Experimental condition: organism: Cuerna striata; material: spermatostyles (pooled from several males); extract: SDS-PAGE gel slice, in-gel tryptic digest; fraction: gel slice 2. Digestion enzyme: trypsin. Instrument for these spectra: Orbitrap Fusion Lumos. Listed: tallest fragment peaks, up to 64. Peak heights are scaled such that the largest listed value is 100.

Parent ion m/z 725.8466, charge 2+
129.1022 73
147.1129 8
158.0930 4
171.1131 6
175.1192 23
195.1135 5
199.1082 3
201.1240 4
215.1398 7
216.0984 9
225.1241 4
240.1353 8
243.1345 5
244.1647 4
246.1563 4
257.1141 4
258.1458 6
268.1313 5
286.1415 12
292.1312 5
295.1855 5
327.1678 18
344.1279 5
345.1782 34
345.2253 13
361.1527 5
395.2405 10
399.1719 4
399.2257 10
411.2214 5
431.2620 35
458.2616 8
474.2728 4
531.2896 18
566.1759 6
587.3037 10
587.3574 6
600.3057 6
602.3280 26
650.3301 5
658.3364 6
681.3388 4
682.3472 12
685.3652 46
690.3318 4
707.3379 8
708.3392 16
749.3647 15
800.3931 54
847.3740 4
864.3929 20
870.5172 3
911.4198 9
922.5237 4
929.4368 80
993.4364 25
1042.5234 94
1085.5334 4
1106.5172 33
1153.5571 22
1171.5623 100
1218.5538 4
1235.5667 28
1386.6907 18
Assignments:
mz,ion
175.1192,y_1 +R
246.1563,y_2 +A
345.2253,y_3 +V
474.2728,y_4 +E
531.2896,y_5 +G
602.3280,y_6 +A
749.3647,y_7 +M(ox)
864.3929,y_8 +D
993.4364,y_9 +E
1106.5172,y_10 +L
1235.5667,y_11 +E
345.1782,b_3 +SKE
458.2616,b_4 +L
587.3037,b_5 +E
158.0930,y_1-NH3
685.3652,y_7-CH4SO
800.3931,y_8-CH4SO
847.3740,y_8-NH3
929.4368,y_9-CH4SO
1042.5234,y_10-CH4SO
1171.5623,y_11-CH4SO
199.1082,b_2-NH3
327.1678,b_3-H2O
268.1313,int. GEV-H2O
286.1415,int. GEV
Leading candidate: SKELEDM(ox)AGEVAR, probability 99%
Formula: C58H99N17O24S
Calculated monoisotopic mass: 1449.6770 Da
Matched intensity: 65%
Bond coverage: 11 of 12
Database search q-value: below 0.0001
Protein: Uncharacterized protein (g.37650, A0A1B6GP07)
Position in protein: 367-379
Measured neutral mass: 1449.679 Da